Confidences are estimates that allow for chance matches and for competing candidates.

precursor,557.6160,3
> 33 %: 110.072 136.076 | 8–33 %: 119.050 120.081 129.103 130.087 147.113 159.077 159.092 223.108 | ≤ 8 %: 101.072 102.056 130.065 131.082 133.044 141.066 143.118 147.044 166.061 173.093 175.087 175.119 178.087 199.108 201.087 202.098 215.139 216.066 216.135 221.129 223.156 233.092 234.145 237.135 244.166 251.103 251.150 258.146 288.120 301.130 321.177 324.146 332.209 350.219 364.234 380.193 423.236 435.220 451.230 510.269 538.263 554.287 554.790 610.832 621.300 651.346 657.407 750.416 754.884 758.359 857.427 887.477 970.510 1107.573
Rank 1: YSAELHLVHWNSSK (confidence 99%)
Modified residues: none; Mass error: +2.9 ppm; Intensity explained: 78%; Cleavages seen: 11 of 13; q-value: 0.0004; Observed mass: 1669.826 Da
Explained peaks: 136.076 = Y immonium, 110.072 = H immonium, 129.103 = y1-H2O, 223.108 = a2, 130.087 = y1-NH3, 147.113 = y1, 159.092 = W immonium, 159.077 = internal SA, 251.150 = internal LH, 621.300 = y5, 758.359 = y6, 288.120 = internal SAE, 435.220 = y4, 102.056 = E immonium, 131.082 = internal SA-CO, 857.427 = y7, 223.156 = internal LH-CO, 233.092 = b2-H2O, 321.177 = y3, 970.510 = y8, 234.145 = y2, 350.219 = internal HLV, 251.103 = b2, 201.087 = internal AE, 451.230 = internal AELH, 1107.573 = y9, 324.146 = internal HW, 364.234 = internal LHL, 380.193 = internal ELH, 237.135 = internal VH, 554.790 = y9(2+)+i, 173.093 = internal AE-CO, 554.287 = y9(2+), 216.135 = y2-H2O, 301.130 = internal WN, 610.832 = y10(2+), 141.066 = internal SA-H2O

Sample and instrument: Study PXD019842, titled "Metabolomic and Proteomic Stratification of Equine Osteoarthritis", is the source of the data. Organism: Equus caballus. Sample details: material: synovial fluid; extract: native (no depletion). Proteins were subjected to digestion with trypsin. The instrument was Q Exactive.